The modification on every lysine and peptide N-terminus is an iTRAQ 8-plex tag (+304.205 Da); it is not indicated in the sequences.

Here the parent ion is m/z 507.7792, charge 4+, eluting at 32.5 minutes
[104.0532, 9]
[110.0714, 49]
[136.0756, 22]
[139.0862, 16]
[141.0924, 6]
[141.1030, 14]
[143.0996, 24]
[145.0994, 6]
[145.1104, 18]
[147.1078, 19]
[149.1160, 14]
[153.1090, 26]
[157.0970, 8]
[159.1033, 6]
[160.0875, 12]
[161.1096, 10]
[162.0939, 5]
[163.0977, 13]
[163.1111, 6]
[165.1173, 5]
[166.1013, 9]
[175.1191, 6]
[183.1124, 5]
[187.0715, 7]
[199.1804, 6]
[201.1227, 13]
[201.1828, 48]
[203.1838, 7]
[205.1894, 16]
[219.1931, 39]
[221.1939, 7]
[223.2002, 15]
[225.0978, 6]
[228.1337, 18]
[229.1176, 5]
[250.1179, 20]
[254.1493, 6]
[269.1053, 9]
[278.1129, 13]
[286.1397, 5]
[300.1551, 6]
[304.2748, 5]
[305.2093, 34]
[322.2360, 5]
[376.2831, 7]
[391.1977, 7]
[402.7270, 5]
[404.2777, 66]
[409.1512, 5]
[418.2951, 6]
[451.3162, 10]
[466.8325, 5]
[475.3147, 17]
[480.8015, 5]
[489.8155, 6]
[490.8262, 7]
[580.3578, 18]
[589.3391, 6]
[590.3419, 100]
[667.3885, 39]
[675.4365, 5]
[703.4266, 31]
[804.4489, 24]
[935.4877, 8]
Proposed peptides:
1. VADLLNYMHSKE, 0.99
Chemical formula: C76[13C]14H146N22[15N]2O26S; Error: -4.6 ppm; Share of listed intensity explained: 55%; Bonds covered: 8 of 11; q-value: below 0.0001; Neutral mass: 2027.088 Da; Order not fixed by the main ion series: L5-Y7, K11-E12
Ion assignments:
  590.3419 b3
  404.2777 b1
  110.0714 immonium H
  667.3885 y3
  305.2093 intact tag
  703.4266 b4
  804.4489 y4
  136.0756 immonium Y
  250.1179 internal NY-CO
  580.3578 y2
  228.1337 internal LN
  475.3147 b2
  278.1129 internal NY
  201.1227 internal DL-CO
  104.0532 immonium M
  269.1053 internal MH
  935.4877 y5
  376.2831 a1
  391.1977 internal LNY
  187.0715 internal AD
  300.1551 internal ADL
  225.0978 internal HS
  229.1176 internal DL
  402.7270 y4++
  409.1512 internal NYM

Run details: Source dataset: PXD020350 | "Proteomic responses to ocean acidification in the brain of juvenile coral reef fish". Source organism: Acanthochromis polyacanthus. The sample: material: whole brain; time: juvenile, 5 weeks old; extract: protein, tryptic peptides, SCX fractionated; mixed channels: control and elevated CO2 (short-term, long-term, inter-generational) for sensitive and tolerant parental phenotypes. The peptides come from proteins digested with trypsin. Acquisition was done on Q Exactive HF.